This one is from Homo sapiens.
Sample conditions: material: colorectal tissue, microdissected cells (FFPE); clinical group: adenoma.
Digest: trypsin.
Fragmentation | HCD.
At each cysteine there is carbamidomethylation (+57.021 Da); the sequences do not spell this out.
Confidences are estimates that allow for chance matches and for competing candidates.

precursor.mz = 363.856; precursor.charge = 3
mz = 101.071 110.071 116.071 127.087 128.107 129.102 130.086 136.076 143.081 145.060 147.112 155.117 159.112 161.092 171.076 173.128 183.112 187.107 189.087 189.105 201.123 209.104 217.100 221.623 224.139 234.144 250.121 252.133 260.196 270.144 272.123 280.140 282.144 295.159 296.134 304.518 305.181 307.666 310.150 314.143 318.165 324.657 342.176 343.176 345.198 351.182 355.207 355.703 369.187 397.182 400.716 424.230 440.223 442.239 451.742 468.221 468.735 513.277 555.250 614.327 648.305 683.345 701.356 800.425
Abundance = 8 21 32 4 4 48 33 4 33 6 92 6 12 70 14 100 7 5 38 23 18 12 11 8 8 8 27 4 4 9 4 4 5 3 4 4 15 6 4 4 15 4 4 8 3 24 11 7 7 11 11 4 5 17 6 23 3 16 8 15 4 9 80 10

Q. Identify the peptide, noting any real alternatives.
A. TSTVSTAHASK (confidence 0.99)

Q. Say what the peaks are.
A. immonium H 110.071 | y1-H2O 129.102 | y1-NH3 130.086 | y1 147.112 | int(VS-CO) 159.112 | a2 161.092 | b2-H2O 171.076 | int(TV-CO) 173.128 | int(TV-H2O) 183.112 | int(VS) 187.107 | b2 189.087 | int(TV) 201.123 | int(AH) 209.104 | y4 2+ 221.623 | y2 234.144 | b3-H2O 272.123 | int(AHA) 280.140 | int(HAS) 296.134 | y3 305.181 | y6 2+ 307.666 | int(TAH) 310.150 | y7-H2O 2+ 342.176 | y7 2+ 351.182 | int(STAH) 397.182 | y8 2+ 400.716 | y4-H2O 424.230 | y4 442.239 | y5 513.277 | y6 614.327 | y7-H2O 683.345 | y7 701.356 | y8 800.425

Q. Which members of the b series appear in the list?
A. b2.

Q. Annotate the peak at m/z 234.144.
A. The signal at m/z 234.144 corresponds to y2, namely the last 2 residues (SK), charge 1+.